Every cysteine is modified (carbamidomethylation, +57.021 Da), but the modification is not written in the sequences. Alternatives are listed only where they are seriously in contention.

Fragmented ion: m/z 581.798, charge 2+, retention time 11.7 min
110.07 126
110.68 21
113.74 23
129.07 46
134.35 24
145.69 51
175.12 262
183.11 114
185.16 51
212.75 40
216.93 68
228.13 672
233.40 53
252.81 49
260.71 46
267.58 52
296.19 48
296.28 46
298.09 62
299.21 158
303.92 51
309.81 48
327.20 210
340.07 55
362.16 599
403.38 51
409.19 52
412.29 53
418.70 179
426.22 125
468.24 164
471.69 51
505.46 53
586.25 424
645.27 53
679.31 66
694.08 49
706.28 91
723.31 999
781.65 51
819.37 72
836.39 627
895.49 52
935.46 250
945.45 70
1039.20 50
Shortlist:
1. AGVVIHCNHR | very strong, 99%
Formula: C48H79N19O13S
Calculated monoisotopic mass: 1161.5825 Da
Share of listed intensity explained: 78%
Bond coverage: 7 of 9
Observed mass: 1161.581 Da
Residues whose order the peaks leave open: A1-G2, N8-H9
Interpreted peaks: y1 175.12 | y3 426.22 | y4 586.25 | y5 723.31 | y5²⁺ 362.16 | y6 836.39 | y6²⁺ 418.70 | y7 935.46 | y7²⁺ 468.24 | b2 129.07 | b3 228.13 | b4 327.20 | y3-NH3 409.19 | y5-NH3 706.28 | y6-NH3 819.37 | a4 299.21 | int(HC) 298.09 | Imm-H 110.07

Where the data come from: Sample conditions: run type: standard. Fragmentation method: HCD. The peptides are synthetic standards.